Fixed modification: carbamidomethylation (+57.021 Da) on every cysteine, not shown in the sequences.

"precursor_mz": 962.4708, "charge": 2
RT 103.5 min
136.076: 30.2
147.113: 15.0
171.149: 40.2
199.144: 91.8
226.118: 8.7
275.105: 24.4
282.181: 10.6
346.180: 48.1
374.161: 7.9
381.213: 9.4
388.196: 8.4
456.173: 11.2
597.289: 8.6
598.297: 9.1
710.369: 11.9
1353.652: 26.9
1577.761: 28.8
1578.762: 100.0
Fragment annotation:
| m/z | ion |
|---|---|
| 147.113 | y1 +K |
| 381.213 | y3 +YA |
| 597.289 | y5 +SE |
| 710.369 | y6 +I |
| 1577.761 | y14 |
| 199.144 | b2 +VV |
| 346.180 | b3 +M[+15.9949] |
| 282.181 | b3-64 |
| 171.149 | a2 |
| 226.118 | internal PQ |
| 456.173 | internal PQDD |
| 136.076 | immonium Y |
| 598.297 | y5 M+1 |
| 1578.762 | y14 M+1 |
Proposed peptide: VVM[+15.9949]PQDDLDAIISEYAK as its M+1 isotope
Certainty: 0.65
Next best: VVM[+15.9949]PDDDLDAIITEYAK (prob. 0.15)

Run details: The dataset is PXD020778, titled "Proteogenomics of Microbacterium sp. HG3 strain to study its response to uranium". This one is from Microbacterium sp. Experimental condition: strain: HG3. Enzymatic digestion was performed using trypsin. Acquisition instrument: Q Exactive HF.